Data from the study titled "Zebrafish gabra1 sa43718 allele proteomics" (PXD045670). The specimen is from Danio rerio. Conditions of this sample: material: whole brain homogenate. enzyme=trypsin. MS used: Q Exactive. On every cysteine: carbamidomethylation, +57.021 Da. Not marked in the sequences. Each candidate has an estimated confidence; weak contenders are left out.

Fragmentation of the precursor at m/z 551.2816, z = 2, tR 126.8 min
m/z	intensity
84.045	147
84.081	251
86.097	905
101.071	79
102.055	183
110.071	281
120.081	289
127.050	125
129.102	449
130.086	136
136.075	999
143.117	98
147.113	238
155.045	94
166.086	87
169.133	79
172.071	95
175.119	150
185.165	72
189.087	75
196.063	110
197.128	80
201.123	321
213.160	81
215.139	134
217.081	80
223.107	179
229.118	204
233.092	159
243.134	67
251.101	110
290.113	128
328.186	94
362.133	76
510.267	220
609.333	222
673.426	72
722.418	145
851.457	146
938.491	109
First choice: YSELVTAYR [0.99]
Mods: none | Molecular formula: C50H76N12O16 | Calculated mass: 1100.5502 Da | Error: -1.4 ppm | Explained intensity: 61% | Cleavages seen: 6 of 8 | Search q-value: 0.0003 | Protein match: Golgin subfamily A member 4 isoform X1 (golga4, A0A8M2B3Z8) | Protein positions: 207-215 | Taxon: Danio rerio | Observed mass: 1100.549 Da | Order taken from the database: T6-Y8
Peaks accounted for:
  84.045 immonium E-H2O
  86.097 immonium L/I
  102.055 immonium E
  136.075 immonium Y
  175.119 y1
  185.165 int(LV-CO)
  189.087 int(SE-CO)
  201.123 int(VT)
  213.160 int(LV)
  215.139 int(EL-CO)
  217.081 int(SE)
  223.107 a2
  233.092 b2-H2O
  243.134 int(EL)
  251.101 b2
  362.133 b3-H2O
  510.267 y4
  609.333 y5
  722.418 y6
  851.457 y7
  938.491 y8